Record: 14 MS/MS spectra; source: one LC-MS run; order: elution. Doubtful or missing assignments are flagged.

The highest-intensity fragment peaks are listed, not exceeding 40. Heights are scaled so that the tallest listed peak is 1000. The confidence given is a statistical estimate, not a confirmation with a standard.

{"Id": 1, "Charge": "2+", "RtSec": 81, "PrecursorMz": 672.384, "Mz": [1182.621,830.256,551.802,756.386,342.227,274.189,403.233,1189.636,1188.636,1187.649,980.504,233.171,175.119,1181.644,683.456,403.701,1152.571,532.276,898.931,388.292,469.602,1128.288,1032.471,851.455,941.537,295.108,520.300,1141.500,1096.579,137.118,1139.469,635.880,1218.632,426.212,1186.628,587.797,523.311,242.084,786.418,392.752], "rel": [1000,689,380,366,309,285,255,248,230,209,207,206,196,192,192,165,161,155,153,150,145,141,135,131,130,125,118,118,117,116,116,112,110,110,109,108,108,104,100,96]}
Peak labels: y2+ 274.189; y3+ 403.233; y1+ 175.119; b3+ 683.456; y4+ 532.276; b5+ 941.537
Suggested sequence: K[+304.2071]IHEEEVR (75%)
Neutral mass: 1342.753 Da

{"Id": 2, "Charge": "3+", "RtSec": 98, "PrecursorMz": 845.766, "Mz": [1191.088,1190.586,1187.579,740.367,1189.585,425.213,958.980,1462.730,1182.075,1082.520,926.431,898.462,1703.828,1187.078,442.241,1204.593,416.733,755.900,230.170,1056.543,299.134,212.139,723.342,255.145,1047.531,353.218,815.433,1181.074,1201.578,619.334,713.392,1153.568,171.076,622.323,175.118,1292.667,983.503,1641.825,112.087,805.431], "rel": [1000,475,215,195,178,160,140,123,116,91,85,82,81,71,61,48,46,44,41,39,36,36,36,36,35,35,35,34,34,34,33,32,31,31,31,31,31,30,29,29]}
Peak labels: y7+ 740.367; y4-NH3+ 425.213; y20++ 958.980; y15+ 1462.730; y11+ 1082.520; y9+ 926.431; b16++ 898.462; y18+ 1703.828; y4+ 442.241; b5++ 416.733; b13++ 755.900; b8-NH3+ 1056.543; P[+15.9949]GQ internal 299.134; y7-NH3+ 723.342; y2-NH3+ 255.145; b19++ 1047.531; b5-NH3+ 815.433; b22++ 1181.074; b3+ 619.334; b10++ 622.323; y1+ 175.118; y13+ 1292.667; b18++ 983.503; immonium R-NH3 112.087; b14++ 805.431
Suggested sequence: [+304.2071]-GQEGRP[+15.9949]GAP[+15.9949]GPIGVGEP[+15.9949]GQP[+15.9949]GPR (70%)
Neutral mass: 2534.276 Da

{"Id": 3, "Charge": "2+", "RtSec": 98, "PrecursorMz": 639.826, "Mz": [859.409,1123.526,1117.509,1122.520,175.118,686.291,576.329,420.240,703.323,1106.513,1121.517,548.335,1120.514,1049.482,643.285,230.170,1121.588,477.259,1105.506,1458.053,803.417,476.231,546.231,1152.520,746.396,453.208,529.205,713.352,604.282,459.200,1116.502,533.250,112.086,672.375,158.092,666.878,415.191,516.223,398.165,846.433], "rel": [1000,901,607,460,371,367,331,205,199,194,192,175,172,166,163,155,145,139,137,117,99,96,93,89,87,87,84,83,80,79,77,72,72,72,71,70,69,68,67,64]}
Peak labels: y9+ 859.409; y1+ 175.118; y7-NH3+ 686.291; b3+ 576.329; b1+ 420.240; y7+ 703.323; a3+ 548.335; b2+ 477.259; b6+ 803.417; y4+ 476.231; b5+ 746.396; P[+15.9949]GGP[+15.9949]GM internal 529.205; y4-NH3+ 459.200; y5+ 533.250; immonium R-NH3 112.086; y1-NH3+ 158.092; y5-NH3+ 516.223; P[+15.9949]GGP[+15.9949]G internal 398.165
Suggested sequence: [+304.2071]-DGVP[+15.9949]GGP[+15.9949]GMR (65%) or [+304.2071]-DGVP[+15.9949]GGPGM[+15.9949]R (10%)
Localization is not certain.
Neutral mass: 1277.637 Da

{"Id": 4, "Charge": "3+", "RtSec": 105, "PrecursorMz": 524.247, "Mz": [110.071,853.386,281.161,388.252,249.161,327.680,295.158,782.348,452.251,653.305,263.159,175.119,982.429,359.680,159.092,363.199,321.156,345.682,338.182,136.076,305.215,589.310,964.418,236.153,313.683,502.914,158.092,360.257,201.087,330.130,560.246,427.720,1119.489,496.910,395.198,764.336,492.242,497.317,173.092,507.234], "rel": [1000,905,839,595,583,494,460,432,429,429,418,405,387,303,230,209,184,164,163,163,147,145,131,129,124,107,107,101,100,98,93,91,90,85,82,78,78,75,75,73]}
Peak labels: immonium H 110.071; y6+ 853.386; b2++ 295.158; y5+ 782.348; b1+ 452.251; y4+ 653.305; y1+ 175.119; y7+ 982.429; b3++ 359.680; immonium W 159.092; y2-NH3+ 321.156; y2+ 338.182; immonium Y 136.076; cleaved tag 305.215; b2+ 589.310; y7-H2O+ 964.418; prec-CH4SO+++ 502.914; y1-NH3+ 158.092; EA internal 201.087; EAE internal 330.130; y8++ 560.246; y8+ 1119.489; b4++ 395.198; y5-H2O+ 764.336; EA-CO internal 173.092; y3-NH3+ 507.234
Suggested sequence: [+304.2071]-M[+15.9949]HEAEEWYR (99%)
Protein's organism: Homo sapiens
Neutral mass: 1569.719 Da
Order not shown by the fragments: E6-W7

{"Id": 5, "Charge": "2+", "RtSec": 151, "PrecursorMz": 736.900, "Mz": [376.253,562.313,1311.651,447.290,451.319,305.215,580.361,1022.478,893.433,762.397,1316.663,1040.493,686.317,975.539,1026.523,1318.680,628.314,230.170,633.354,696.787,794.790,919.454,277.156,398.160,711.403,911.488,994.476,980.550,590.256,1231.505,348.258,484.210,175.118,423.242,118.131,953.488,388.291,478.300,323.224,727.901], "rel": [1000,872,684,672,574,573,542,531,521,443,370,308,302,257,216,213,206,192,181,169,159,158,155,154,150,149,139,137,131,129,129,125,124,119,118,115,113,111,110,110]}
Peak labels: b1+ 376.253; b3+ 562.313; b2+ 447.290; y1+ 451.319; cleaved tag 305.215; y2+ 580.361; b7+ 1022.478; b6+ 893.433; b5+ 762.397; y6+ 1026.523; b4+ 633.354; y3+ 711.403; y5+ 911.488; a1+ 348.258; prec-H2O++ 727.901
Suggested sequence: [+304.2071]-AADAEMEK[+304.2071] (99%)
Protein's organism: Homo sapiens
Neutral mass: 1471.785 Da
Order not shown by the fragments: none

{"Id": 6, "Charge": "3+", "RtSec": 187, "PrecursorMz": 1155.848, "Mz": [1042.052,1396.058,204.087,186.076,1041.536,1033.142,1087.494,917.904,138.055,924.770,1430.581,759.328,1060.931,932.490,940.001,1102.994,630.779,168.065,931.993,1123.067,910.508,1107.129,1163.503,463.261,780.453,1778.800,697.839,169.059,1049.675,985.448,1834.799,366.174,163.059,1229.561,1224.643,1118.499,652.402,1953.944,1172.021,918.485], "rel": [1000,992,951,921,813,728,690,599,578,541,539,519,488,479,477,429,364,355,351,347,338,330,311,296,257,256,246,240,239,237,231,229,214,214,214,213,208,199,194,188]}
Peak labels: y17++ 917.904; y26++ 1430.581; b12++ 759.328; y20++ 1102.994; b10++ 630.779; y17+ 1834.799; y12+ 1229.561; b18++ 1118.499
Suggested sequence: [+304.2071]-GSGVGEC[+57.0215]GDHPC[+57.0215]LPNPC[+57.0215]HGGAPC[+57.0215]QNLEAGR via the M+1 peak (60%)
Neutral mass: 3464.522 Da (M+1 peak)

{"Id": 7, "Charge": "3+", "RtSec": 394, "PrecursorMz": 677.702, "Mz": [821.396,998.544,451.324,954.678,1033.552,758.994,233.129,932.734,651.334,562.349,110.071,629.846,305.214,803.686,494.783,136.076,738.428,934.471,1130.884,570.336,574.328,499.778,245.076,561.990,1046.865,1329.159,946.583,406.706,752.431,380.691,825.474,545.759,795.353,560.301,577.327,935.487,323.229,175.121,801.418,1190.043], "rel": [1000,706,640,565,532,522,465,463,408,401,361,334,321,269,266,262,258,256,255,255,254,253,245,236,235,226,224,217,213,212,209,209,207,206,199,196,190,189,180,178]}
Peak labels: b4+ 821.396; y6+ 998.544; y1+ 451.324; b6+ 1033.552; y2-H2O+ 562.349; cleaved tag 305.214; immonium Y 136.076; y4+ 738.428; b5+ 934.471; y6++ 499.778; b2-NH3+ 560.301; b2+ 577.327
Suggested sequence: [+304.2071]-DR[+0.9840]EDLVPYTGEK[+304.2071] (90%)
Protein's organism: Homo sapiens
Neutral mass: 2030.084 Da
Order not shown by the fragments: D1-R2, E3-D4, P7-Y8, T9-E11

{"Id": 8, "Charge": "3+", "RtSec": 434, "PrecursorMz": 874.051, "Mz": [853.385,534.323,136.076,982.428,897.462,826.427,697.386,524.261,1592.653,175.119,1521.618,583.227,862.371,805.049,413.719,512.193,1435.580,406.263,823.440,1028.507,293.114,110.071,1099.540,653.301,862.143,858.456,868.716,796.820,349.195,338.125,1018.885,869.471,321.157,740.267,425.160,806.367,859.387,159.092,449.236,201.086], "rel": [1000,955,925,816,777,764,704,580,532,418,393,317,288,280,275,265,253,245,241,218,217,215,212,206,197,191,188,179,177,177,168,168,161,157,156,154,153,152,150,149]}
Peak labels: y6+ 853.385; b2+ 534.323; immonium Y 136.076; y7+ 982.428; b5+ 897.462; b4+ 826.427; b3+ 697.386; y3+ 524.261; y13+ 1592.653; y1+ 175.119; y12+ 1521.618; b1+ 406.263; b6+ 1028.507; YE internal 293.114; immonium H 110.071; b7+ 1099.540; y4+ 653.301; y13++ 796.820; a5+ 869.471; y2-NH3+ 321.157; immonium W 159.092; EA internal 201.086
Suggested sequence: [+304.2071]-TQYEAMASSN[-17.0265]MHEAEEWYR (70%)
Neutral mass: 2619.131 Da

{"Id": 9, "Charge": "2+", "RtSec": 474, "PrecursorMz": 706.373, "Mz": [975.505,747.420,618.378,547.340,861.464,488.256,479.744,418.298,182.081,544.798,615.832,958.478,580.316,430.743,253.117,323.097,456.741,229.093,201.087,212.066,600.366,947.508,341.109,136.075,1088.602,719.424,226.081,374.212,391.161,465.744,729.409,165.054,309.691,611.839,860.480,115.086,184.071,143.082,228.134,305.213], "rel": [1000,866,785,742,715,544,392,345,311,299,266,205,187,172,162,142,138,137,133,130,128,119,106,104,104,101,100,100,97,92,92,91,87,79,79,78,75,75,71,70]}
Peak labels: b6+ 975.505; b4+ 747.420; b3+ 618.378; b2+ 547.340; b5+ 861.464; b1+ 418.298; y1+ 182.081; b6-NH3+ 958.478; y2+ 253.117; NN internal 229.093; EA internal 201.087; b3-H2O+ 600.366; a6+ 947.508; immonium Y 136.075; a4+ 719.424; b4-H2O+ 729.409; AA-CO internal 115.086; AA internal 143.082; NL internal 228.134; cleaved tag 305.213
Suggested sequence: [+304.2071]-LEAENNLAAY (99%)
Protein's organism: Homo sapiens
Neutral mass: 1410.731 Da
Order not shown by the fragments: L7-A8

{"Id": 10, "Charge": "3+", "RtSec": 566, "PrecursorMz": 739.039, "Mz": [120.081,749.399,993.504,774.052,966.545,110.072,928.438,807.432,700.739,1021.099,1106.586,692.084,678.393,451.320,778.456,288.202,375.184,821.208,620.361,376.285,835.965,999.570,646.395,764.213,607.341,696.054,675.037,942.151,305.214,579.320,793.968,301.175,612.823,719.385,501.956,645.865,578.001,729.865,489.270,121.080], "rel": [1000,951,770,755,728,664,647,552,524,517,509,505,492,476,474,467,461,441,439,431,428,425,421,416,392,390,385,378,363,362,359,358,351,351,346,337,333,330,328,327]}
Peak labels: b4+ 749.399; y9+ 993.504; y7+ 807.432; y10+ 1106.586; y6+ 678.393; y2+ 288.202; b3+ 620.361; a1+ 376.285; cleaved tag 305.214; y5+ 579.320
Suggested sequence: [+304.2071]-VSEEMGGNLGEEVGYAIR via the M+1 peak (90%)
Protein's organism: Homo sapiens
Neutral mass: 2214.095 Da (M+1 peak)
Order not shown by the fragments: V1-E3, M5-N8, G10-E11, G14-A16, I17-R18

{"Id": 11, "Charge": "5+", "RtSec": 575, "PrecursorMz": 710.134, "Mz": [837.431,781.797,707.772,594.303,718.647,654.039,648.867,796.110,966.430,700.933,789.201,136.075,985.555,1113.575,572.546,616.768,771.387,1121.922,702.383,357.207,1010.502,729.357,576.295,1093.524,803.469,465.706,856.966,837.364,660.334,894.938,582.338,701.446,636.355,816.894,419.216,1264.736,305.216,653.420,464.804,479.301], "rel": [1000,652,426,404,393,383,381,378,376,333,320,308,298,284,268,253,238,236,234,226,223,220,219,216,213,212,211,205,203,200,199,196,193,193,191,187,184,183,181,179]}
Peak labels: y8+ 837.431; b3+ 594.303; b6+ 966.430; immonium Y 136.075; y10+ 1113.575; b3-H2O+ 576.295; y5+ 636.355; y8++ 419.216; cleaved tag 305.216
Suggested sequence: [+304.2071]-DSSQDEQSC[+57.0215]AAIYTTQLDDYLGGSPVQHR via the M+1 peak (60%)
Neutral mass: 3545.634 Da (M+1 peak)

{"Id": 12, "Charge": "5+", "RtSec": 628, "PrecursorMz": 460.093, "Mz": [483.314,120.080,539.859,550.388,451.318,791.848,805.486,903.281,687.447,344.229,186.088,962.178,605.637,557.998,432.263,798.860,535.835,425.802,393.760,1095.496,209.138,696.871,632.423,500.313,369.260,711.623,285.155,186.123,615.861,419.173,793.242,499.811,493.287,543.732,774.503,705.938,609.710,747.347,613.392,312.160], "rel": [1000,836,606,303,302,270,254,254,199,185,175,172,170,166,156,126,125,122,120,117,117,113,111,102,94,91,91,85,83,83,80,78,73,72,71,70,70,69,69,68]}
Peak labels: b3++ 483.314; immonium F 120.080; b4++ 539.859; y2+ 550.388; y1+ 451.318; y3+ 687.447; y3++ 344.229; AN internal 186.088; y7++ 535.835; b2++ 425.802; y4++ 393.760; y6++ 500.313; b1++ 369.260; ANV internal 285.155; b7++ 705.938; b5++ 613.392
Suggested sequence: [+304.2071]-K[+304.2071]LDLFANVVHVK[+304.2071] via the M+1 peak (99%)
Protein's organism: Homo sapiens
Neutral mass: 2295.429 Da (M+1 peak)
Order not shown by the fragments: none

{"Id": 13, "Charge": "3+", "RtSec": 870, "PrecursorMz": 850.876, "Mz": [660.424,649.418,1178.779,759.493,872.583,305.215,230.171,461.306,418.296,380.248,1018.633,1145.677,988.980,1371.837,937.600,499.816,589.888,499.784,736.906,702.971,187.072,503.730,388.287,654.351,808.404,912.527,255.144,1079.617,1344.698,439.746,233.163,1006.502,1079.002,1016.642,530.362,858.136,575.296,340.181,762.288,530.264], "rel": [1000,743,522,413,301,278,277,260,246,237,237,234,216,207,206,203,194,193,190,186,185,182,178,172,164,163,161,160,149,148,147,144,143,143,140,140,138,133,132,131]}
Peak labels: b3+ 660.424; y3+ 649.418; y5+ 1178.779; b4+ 759.493; b5+ 872.583; cleaved tag 305.215; b1+ 418.296; b8+ 1145.677; b10+ 1371.837; y5++ 589.888; y7++ 702.971; GE internal 187.072; b7+ 1016.642; PK[+304.2071] internal 530.362
Suggested sequence: [+304.2071]-LLEVLSGEILPK[+304.2071]PTK[+304.2071] via the M+1 peak (99%)
Protein's organism: Homo sapiens
Neutral mass: 2549.606 Da (M+1 peak)
Order not shown by the fragments: L2-E3, S6-G7, P11-K12, P13-K15

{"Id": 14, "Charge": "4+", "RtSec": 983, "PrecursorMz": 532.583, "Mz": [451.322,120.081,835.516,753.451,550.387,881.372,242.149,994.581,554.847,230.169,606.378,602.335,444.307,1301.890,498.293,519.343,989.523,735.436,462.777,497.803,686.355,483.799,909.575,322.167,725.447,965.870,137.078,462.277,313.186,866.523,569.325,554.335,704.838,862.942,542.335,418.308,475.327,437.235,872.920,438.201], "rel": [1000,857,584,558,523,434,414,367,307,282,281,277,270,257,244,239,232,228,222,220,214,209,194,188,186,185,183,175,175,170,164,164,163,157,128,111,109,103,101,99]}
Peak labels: y1+ 451.322; immonium F 120.081; y5+ 835.516; b4+ 753.451; y2+ 550.387; IGA internal 242.149; b7+ 994.581; b3+ 606.378; b2+ 519.343; b4-H2O+ 735.436; a4+ 725.447; GAIA internal 313.186; b5+ 866.523
Suggested sequence: [+304.2071]-LTSFIGAIAIGDLVK[+304.2071] via the M+1 peak (99%)
Protein's organism: Homo sapiens
Neutral mass: 2126.303 Da (M+1 peak)
Order not shown by the fragments: L1-T2, G6-A7, I8-I10, G11-L13

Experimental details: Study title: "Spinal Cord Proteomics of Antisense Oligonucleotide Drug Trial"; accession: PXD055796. The sample under study is from Homo sapiens. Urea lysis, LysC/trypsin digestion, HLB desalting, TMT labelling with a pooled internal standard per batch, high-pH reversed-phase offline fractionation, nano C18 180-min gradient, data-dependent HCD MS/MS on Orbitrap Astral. Sample conditions: run type: fraction series; material: spinal cord tissue; extract: high-pH reversed-phase peptide fraction; fraction: 49. The proteins were cleaved with trypsin. The instrument in this experiment was Orbitrap Astral; ions were fragmented by HCD.